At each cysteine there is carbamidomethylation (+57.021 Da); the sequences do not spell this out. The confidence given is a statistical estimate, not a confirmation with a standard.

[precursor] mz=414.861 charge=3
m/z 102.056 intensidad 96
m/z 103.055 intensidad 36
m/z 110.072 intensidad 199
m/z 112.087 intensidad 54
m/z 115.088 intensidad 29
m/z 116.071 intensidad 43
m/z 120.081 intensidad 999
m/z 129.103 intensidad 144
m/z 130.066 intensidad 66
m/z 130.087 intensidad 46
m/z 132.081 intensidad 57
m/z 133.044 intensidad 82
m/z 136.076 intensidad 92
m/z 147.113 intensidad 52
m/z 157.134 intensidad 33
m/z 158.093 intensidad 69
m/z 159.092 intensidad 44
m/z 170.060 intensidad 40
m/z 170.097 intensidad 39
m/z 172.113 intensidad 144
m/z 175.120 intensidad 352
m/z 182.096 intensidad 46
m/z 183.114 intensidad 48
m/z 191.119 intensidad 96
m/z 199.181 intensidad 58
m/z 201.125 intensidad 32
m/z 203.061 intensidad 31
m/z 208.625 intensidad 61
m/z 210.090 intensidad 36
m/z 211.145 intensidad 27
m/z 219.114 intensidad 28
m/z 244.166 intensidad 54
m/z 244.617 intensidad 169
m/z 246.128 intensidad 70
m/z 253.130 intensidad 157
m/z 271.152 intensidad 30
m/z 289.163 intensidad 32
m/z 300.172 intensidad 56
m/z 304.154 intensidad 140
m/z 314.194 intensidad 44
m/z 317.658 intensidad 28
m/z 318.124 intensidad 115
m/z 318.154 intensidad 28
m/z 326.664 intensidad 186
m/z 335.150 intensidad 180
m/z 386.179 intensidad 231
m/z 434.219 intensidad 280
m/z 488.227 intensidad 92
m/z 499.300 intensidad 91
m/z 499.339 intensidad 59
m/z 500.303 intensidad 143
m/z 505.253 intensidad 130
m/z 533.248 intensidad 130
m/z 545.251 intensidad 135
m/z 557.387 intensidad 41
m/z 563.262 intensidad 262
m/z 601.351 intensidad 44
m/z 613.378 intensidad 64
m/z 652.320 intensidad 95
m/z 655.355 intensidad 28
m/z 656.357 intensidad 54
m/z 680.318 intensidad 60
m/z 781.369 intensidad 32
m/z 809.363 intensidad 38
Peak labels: 175.120 is y1, 335.150 is y2, 434.219 is y3, 563.262 is y4, 271.152 is b3, 386.179 is b4, 533.248 is b5, 680.318 is b6, 809.363 is b7, 158.093 is y1-17, 318.124 is y2-17, 545.251 is y4-18, 505.253 is a5, 652.320 is a6, 781.369 is a7, 102.056 is imm. E, 112.087 is imm. R-17, 120.081 is imm. F, 133.044 is imm. C(cam)
Peptide matches: {"GGRDFFEVCR": 0.99}
Modifications: only the fixed ones
Molecular formula: C53H79N17O16S
Calculated mass: 1241.5611 Da
Intensity explained: 52%
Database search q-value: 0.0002
Source protein: Uroporphyrinogen decarboxylase (NCU02771, Q7SE23)
Protein positions: 74-83

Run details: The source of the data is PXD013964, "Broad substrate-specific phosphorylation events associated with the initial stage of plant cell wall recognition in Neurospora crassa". The biological source of the sample is Neurospora crassa. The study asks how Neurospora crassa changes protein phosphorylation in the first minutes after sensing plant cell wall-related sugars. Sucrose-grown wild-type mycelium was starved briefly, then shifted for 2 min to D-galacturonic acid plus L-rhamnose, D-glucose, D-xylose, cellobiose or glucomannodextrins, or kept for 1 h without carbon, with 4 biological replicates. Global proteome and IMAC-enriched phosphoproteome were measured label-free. The sample: strain: FGSC 2489; genotype: wild type; medium: Vogel's salts, pre-grown on 2% sucrose; treatment: cellobiose; dose: 0.5%; time: 2 minute. The digestion used trypsin. Instrument of acquisition: Q Exactive.